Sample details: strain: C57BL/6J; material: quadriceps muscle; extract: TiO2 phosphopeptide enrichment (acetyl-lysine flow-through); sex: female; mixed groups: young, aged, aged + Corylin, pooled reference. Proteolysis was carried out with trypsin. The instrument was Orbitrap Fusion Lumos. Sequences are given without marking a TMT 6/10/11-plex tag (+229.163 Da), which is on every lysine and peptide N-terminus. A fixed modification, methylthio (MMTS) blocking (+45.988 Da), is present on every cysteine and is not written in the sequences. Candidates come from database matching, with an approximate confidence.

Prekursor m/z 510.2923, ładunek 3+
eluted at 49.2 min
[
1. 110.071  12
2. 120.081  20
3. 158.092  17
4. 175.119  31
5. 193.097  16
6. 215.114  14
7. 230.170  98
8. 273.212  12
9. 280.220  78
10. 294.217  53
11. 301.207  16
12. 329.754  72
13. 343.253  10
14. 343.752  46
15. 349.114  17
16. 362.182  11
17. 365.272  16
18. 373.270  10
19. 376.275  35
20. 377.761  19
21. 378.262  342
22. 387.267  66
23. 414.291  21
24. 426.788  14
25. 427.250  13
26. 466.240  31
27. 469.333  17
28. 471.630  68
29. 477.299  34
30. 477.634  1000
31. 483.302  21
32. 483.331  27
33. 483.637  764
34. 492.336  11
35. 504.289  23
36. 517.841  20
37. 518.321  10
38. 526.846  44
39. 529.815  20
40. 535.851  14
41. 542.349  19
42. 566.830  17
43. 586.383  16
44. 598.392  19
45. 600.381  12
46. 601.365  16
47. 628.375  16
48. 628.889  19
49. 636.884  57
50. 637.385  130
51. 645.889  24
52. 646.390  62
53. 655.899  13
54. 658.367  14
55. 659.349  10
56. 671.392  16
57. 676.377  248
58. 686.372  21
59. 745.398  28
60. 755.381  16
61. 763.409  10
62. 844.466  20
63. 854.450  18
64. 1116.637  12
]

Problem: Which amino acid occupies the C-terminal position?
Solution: It is arginine (R).

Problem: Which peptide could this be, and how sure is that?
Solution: KVS(+79.97)PLSFGR
Estimated probability: 0.99
Also possible: none found

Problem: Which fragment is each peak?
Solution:
ion	m/z
y1+	175.119
y4+	466.240
y6+	676.377
b1++	294.217
b2++	343.752
b3++	427.250
y1-NH3+	158.092
y2-NH3+	215.114
y3-NH3+	362.182
y6-H2O+	658.367
y6-NH3+	659.349
y7-H3PO4+	745.398
y8-H3PO4+	844.466
b3-H3PO4++	378.262
b4-H3PO4++	426.788
b5-H3PO4++	483.331
b6-H3PO4++	526.846
b6-H2O++	566.830
b7-H3PO4++	600.381
b8-H3PO4++	628.889
prec-H3PO4+++	477.634
prec-H2O+++	504.289
imm(F)	120.081
cleaved tag	230.170

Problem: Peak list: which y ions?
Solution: y1, y4 and y6.

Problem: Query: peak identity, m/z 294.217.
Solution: The ion b1++ gives the peak at m/z 294.217; it corresponds to the first residue (K), charge 2+.

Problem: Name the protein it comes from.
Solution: Caveolae-associated protein 2 (Cavin2, Q63918), residues 291 to 299.

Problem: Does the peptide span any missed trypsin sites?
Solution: 1, namely after K1.